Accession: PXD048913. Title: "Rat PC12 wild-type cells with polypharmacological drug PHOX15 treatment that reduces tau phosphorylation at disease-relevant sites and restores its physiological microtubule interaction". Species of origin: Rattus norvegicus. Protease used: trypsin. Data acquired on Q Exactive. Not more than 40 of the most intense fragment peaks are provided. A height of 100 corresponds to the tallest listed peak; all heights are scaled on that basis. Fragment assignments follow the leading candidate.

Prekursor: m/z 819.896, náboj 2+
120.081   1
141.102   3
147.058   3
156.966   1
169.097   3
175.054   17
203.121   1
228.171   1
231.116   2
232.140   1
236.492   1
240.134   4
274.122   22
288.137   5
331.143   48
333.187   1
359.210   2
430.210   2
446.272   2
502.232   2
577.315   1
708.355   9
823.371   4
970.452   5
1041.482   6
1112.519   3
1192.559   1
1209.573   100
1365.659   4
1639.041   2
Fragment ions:
- immonium F, 120.081
- int. PA-28, 141.102
- a1, 147.058
- int. PA, 169.097
- b1, 175.054
- y2, 232.140
- int. PAA, 240.134
- b2, 274.122
- b3, 331.143
- y3, 333.187
- b4, 430.210
- y4, 446.272
- int. PAAFD, 502.232
- y5, 577.315
- y6, 708.355
- y7, 823.371
- y8, 970.452
- y9, 1041.482
- y10, 1112.519
- y11-17, 1192.559
- y11, 1209.573
- y13, 1365.659
Sequence: [Carbamyl]-MVGVPAAFDMMLTGR, probability 90%
Chemical formula: C70H115N19O20S3
Matched intensity: 94%
Cleavages seen: 13 of 14
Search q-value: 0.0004
Observed mass: 1637.777 Da